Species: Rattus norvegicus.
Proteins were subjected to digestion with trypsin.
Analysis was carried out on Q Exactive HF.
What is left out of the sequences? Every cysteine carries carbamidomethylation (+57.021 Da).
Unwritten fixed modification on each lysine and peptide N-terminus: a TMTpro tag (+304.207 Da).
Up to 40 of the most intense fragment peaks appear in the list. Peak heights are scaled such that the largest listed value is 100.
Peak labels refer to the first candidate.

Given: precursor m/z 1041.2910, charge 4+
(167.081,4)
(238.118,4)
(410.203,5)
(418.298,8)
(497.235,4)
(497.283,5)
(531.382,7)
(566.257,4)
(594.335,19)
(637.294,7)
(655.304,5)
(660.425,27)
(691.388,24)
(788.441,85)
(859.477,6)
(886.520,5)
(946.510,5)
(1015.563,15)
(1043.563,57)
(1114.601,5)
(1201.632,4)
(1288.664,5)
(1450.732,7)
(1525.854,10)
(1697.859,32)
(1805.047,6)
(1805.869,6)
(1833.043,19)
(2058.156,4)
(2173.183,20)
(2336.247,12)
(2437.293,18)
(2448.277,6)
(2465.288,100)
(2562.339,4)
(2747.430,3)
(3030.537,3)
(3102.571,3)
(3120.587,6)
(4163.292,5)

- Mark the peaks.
  497.283: y4
594.335: y5
691.388: y6
788.441: y7
859.477: y8
946.510: y9
1043.563: y10
1114.601: y11
1201.632: y12
1288.664: y13
1697.859: y17
418.298: b1
531.382: b2
660.425: b3
886.520: b5
1015.563: b6
1525.854: b11
1833.043: b14
2058.156: b16
2173.183: b17
2336.247: b18
2465.288: b19
2562.339: b20
2448.277: b19-NH3
3030.537: b25-H2O
3102.571: b26-NH3
1805.047: a14
2437.293: a19
410.203: int(PPSQ)
497.235: int(PPSQS)

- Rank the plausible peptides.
  LLEPEEPGLSRPPLPQDYEPPSQSSAPSAPPPPPQR
Reliability: confident, 99%